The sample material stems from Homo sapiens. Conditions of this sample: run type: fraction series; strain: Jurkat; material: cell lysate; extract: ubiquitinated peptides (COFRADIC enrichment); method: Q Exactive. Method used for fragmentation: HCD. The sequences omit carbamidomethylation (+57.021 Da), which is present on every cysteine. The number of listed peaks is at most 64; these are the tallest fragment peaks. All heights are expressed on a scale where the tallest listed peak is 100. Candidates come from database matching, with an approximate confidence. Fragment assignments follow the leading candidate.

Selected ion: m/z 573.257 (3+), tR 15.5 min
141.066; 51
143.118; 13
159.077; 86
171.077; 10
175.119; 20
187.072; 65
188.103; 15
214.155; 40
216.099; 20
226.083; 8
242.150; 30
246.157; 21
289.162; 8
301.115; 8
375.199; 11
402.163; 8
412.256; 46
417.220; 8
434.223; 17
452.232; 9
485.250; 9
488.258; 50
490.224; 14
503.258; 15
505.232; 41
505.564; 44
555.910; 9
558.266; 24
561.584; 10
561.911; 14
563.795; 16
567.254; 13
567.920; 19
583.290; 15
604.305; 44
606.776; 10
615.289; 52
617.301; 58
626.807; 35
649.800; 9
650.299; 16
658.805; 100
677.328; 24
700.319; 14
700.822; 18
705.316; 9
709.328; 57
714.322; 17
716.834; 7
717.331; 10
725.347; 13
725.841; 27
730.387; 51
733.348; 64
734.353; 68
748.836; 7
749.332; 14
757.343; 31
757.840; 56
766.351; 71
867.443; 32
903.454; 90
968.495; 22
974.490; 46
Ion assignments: a2+ (159.08); y1+ (175.12); b2+ (187.07); internal NT-CO (188.10); internal NT (216.10); y2+ (289.16); b3+ (301.12); b4+ (402.16); y3+ (417.22); y7++ (434.22); y4+ (488.26); y9++ (558.27); prec-H2O+++ (567.25); y10-CH4SO++ (583.29); y10-NH3++ (606.78); y10++ (615.29); y5+ (617.30); y11-CH4SO++ (626.81); y11-H2O++ (649.80); y11++ (658.81); y12-CH4SO++ (677.33); y12-H2O++ (700.32); y12-NH3++ (700.82); y12++ (709.33); y6+ (730.39); y13-CH4SO++ (734.35); y13-H2O++ (757.34); y13-NH3++ (757.84); y13++ (766.35); y7+ (867.44); y8+ (968.50)
Match: GENTSNM(+15.99)THLEAQNR (prob. 0.99)
Modified residues: oxidation on M7; Elemental formula: C66H108N24O28S; Explained intensity: 57%; Backbone bonds with an ion: 13 of 14; Protein: PDZ and LIM domain protein 1 (PDLIM1, O00151); Location: 55-69; Species: Homo sapiens